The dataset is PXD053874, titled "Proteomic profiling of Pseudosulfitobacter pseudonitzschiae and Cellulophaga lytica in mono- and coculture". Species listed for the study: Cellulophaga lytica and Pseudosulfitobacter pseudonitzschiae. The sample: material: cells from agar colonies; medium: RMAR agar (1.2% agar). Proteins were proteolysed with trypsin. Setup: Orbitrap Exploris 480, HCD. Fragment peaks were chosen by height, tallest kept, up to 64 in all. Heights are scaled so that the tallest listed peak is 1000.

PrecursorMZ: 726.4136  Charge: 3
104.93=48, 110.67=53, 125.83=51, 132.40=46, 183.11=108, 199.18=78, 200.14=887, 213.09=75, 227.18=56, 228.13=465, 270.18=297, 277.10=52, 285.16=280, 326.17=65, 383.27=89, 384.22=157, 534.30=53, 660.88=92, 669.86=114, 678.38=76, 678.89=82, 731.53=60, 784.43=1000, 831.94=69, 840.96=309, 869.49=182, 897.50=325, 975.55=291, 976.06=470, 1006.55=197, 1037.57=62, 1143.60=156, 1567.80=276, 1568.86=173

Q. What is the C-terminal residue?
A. Arginine, written R.

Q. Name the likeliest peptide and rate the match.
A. NIGVIIPDIVHHFFTTVVR [very high, 99%]

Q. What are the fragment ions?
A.
- 199.18: int(II-CO)
- 200.14: a2+
- 213.09: int(PD)
- 227.18: int(II)
- 228.13: b2+
- 270.18: int(IGV)
- 285.16: b3+
- 383.27: int(IGVI)
- 384.22: b4+
- 669.86: y11-NH3++
- 678.38: y11++
- 784.43: y13++
- 831.94: y14-H2O++
- 840.96: y14++
- 869.49: y7+
- 897.50: y15++
- 975.55: y17++
- 976.06: y17++ isotope
- 1006.55: y8+
- 1143.60: y9+

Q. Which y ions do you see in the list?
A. y7, y8, y9, y11, y13, y14, y15 and y17.

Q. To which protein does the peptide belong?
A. Transcriptional regulator, LacI family (Celly_0843, F0RCY8, Cellulophaga lytica), residues 64 to 82.

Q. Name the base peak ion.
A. m/z: 784.43 | Ion: y13++ | Description: the last 13 residues (PDIVHHFFTTVVR), charge 2+

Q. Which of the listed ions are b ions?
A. b2, b3 and b4.